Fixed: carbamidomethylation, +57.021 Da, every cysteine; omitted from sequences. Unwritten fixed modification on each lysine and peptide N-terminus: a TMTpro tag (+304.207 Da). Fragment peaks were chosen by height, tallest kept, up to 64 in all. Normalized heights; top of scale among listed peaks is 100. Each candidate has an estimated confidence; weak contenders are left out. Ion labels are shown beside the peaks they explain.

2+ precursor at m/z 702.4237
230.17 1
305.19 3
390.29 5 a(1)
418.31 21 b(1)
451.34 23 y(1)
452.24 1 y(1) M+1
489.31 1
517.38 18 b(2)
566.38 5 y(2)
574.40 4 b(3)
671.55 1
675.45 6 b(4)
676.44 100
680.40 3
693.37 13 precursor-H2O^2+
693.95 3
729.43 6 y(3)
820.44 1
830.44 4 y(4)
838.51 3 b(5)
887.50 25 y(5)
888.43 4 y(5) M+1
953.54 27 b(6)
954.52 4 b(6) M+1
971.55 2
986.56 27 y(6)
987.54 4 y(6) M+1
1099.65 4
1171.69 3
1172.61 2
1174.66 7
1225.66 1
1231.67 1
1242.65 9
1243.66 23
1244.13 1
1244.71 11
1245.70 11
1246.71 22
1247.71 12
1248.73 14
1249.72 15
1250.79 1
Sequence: LVGTYDK
Reliability: 0.99
Modified residues: only the fixed ones
Formula: C52[13C]14H108N10[15N]4O18
Bond coverage: 6 of 6
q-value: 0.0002
Species: Streptomyces formicae
Residues whose order the peaks leave open: none

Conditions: The sample was sourced from Streptomyces formicae. Experimental condition: material: whole-cell biomass; medium: SFM agar; time: 5 days growth. Protease for the digest: trypsin. Spectra were acquired by CID fragmentation; the instrument was Orbitrap Eclipse. Fragment m/z values are accurate only to about 0.5.